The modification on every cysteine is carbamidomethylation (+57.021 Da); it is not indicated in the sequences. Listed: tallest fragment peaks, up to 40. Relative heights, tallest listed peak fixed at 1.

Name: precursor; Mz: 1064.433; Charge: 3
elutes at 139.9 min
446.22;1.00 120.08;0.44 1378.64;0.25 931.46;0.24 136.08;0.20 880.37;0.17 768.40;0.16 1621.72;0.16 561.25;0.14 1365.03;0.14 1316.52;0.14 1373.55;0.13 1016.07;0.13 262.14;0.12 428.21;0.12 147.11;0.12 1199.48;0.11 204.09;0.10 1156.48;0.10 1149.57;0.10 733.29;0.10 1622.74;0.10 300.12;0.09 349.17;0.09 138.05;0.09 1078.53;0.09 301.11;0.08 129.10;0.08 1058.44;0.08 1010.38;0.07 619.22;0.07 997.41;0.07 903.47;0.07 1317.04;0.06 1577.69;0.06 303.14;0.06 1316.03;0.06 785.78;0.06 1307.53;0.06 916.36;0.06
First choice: YRLTYAYFAGGDAGDAFDGFDFGDDPSDK, carrying a calcium ion in place of two protons (+37.947 Da) at an undetermined site (90%)
From protein: Fibrinogen gamma chain (FGG, P02679)
Measured neutral mass: 3190.277 Da
Peak assignments:
446.22;1.00 [y4] 120.08;0.44 [immonium F] 1378.64;0.25 [b12] 931.46;0.24 [b7] 136.08;0.20 [immonium Y] 880.37;0.17 [y8] 768.40;0.16 [b6] 1621.72;0.16 [b15] 561.25;0.14 [y5] 1365.03;0.14 [b25-NH3 2+] 1316.52;0.14 [b24 2+ M+1] 1373.55;0.13 [b25 2+] 1016.07;0.13 [none] 262.14;0.12 [y2] 428.21;0.12 [y4-H2O] 147.11;0.12 [y1] 1199.48;0.11 [y11] 204.09;0.10 [none] 1156.48;0.10 [b21 2+] 1149.57;0.10 [b9] 733.29;0.10 [y7] 1622.74;0.10 [none] 300.12;0.09 [internal DPS] 349.17;0.09 [y3] 138.05;0.09 [none] 1078.53;0.09 [b8] 301.11;0.08 [internal AGGD] 129.10;0.08 [y1-H2O] 1058.44;0.08 [parent-H2O 3+] 1010.38;0.07 [none] 619.22;0.07 [none] 997.41;0.07 [none] 903.47;0.07 [a7] 1317.04;0.06 [none] 1577.69;0.06 [none] 303.14;0.06 [b2-NH3] 1316.03;0.06 [b24 2+] 785.78;0.06 [y14 2+] 1307.53;0.06 [b24-NH3 2+] 916.36;0.06 [none]

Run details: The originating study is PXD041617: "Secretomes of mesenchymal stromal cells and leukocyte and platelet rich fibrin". Species of origin: Homo sapiens. Protease used: trypsin. The peptide ions were fragmented by HCD; the mass spectrometer was LTQ Orbitrap Elite.